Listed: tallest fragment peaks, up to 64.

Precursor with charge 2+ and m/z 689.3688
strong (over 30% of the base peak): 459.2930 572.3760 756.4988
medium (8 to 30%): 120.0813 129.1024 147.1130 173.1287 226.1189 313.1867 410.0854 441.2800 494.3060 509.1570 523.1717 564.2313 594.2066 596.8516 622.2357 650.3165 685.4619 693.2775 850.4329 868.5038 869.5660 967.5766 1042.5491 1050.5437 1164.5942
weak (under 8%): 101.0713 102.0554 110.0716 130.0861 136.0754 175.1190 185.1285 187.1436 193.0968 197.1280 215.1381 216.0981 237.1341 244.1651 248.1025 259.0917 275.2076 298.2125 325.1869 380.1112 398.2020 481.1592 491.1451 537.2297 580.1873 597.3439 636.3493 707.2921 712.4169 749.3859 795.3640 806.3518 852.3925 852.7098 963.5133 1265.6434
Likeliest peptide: VC(triox)EEIAIIPSKK (85%)
Modifications: trioxidation on C2 | Theoretical neutral mass: 1376.7221 Da | Mass error: +0.7 ppm | Intensity explained: 53% | Source protein: Small ribosomal subunit protein eS17 (RPS17, P08708) | Protein's organism: Homo sapiens | Neutral mass: 1376.723 Da
Fragment annotation:
* 459.29 = y4
* 756.50 = y7
* 572.38 = y5
* 509.16 = b4
* 129.10 = y1-H2O
* 693.28 = b6
* 313.19 = internal PSK
* 410.09 = internal C(triox)EE
* 523.17 = internal C(triox)EEI
* 622.24 = b5
* 685.46 = y6
* 147.11 = y1
* 441.28 = y4-H2O
* 380.11 = b3
* 481.16 = a4
* 259.09 = internal EE
* 130.09 = y1-NH3
* 102.06 = Imm-E
* 298.21 = internal IAI
* 491.15 = b4-H2O
* 275.21 = y2
* 185.13 = internal IA
* 806.35 = b7

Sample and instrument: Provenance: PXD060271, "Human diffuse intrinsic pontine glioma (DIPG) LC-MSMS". organism=Homo sapiens. The digesting enzyme was trypsin. For these measurements the instrument was Q Exactive HF and fragmentation was done by HCD.